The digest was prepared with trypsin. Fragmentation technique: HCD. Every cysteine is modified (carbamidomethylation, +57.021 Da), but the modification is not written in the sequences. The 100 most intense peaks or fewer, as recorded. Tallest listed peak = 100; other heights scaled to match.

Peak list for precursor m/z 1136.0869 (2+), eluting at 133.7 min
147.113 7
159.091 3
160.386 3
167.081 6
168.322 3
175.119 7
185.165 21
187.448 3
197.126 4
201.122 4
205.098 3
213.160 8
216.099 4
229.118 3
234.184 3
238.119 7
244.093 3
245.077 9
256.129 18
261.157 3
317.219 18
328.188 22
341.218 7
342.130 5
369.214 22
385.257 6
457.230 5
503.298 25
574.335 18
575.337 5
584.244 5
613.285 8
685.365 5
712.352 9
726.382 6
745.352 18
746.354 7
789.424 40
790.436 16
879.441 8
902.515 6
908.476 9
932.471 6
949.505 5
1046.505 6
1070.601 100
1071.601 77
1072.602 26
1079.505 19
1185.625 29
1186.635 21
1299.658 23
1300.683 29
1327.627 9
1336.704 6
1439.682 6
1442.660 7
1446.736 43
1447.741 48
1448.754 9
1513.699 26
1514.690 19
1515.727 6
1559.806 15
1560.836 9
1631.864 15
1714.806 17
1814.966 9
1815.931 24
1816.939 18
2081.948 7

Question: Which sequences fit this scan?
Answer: VIDEPSALFNDPAISQAWGLK
Confidence in the match: high, 99%

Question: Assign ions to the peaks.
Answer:
y(1)	147.11
y(3)	317.22
y(4)	503.30
y(5)	574.34
y(7)	789.42
y(8)	902.52
y(10)	1070.60
y(11)	1185.63
y(12)	1299.66
y(13)	1446.74
b(2)	213.16
b(3)	328.19
b(4)	457.23
b(7)	712.35
y(6)-NH3	685.37
a(2)	185.17
int IS	201.12
int SQ	216.10
int ID	229.12
int PSA-H2O	238.12
int DE	245.08
int PSA	256.13
int DEP	342.13
int PSAL	369.21
imm(W)	159.09
y(5) isotope	575.34
y(10) isotope	1071.60
y(10) 2nd isotope	1072.60
y(11) isotope	1186.64
y(13) isotope	1447.74
y(13) 2nd isotope	1448.75

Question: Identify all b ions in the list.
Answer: b2, b3, b4 and b7.